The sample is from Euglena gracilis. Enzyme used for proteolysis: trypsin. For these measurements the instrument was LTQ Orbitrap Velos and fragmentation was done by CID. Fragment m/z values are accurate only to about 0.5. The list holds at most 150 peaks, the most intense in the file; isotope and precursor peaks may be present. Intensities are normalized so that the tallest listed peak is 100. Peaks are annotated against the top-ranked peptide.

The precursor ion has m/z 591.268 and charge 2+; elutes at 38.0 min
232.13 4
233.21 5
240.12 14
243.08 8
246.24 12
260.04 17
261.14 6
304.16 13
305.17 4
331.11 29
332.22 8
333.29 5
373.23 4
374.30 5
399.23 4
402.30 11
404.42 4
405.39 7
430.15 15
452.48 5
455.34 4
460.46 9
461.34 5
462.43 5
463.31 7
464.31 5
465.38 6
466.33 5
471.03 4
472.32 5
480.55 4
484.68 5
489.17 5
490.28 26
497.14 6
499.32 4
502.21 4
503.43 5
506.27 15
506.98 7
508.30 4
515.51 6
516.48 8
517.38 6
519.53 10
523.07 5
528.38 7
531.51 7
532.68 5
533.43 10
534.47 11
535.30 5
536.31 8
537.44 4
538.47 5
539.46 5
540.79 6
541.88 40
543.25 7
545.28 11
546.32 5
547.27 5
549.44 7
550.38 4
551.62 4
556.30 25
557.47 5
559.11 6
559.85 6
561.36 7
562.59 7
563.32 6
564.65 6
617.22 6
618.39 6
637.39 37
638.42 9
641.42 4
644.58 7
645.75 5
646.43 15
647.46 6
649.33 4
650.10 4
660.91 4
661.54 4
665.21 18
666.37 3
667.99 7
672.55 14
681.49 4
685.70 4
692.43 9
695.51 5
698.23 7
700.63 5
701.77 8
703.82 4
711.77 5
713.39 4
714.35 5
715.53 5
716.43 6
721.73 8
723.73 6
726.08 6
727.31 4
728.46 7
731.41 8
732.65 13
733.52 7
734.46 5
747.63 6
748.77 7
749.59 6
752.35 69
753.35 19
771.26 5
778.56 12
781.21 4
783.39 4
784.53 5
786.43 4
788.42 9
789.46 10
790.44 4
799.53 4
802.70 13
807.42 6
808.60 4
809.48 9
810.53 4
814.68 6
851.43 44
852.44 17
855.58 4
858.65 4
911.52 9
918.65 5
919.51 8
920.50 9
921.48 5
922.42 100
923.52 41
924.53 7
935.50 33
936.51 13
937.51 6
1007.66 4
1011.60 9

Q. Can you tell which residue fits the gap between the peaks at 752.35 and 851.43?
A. The gap equals 99.08 and corresponds to valine (V), which has a residue mass of 99.07.

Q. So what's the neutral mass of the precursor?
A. 1180.521 Da, found by subtracting 1.00728 from the m/z and multiplying the difference by 2.

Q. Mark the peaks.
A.
- a2, 232.13
- b2, 260.04
- y2, 304.16
- b3, 331.11
- a4, 402.30
- b4, 430.15
- y4, 490.28
- y9(2+), 541.88
- b5, 545.28
- b5 13C, 546.32
- y5, 637.39
- y5 13C, 638.42
- b6, 692.43
- b7-H2O, 731.41
- y6, 752.35
- y6 13C, 753.35
- y7, 851.43
- y7 13C, 852.44
- y8, 922.42
- y8 13C, 923.52

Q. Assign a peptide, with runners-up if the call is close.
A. VC[Carbamidomethyl]AVDFGEER
How sure: firm
Other candidates: -

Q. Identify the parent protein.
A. alcohol dehydrogenase (Adh, B8QU18), residues 192 to 201; the same sequence is also encoded elsewhere (other genes: 1).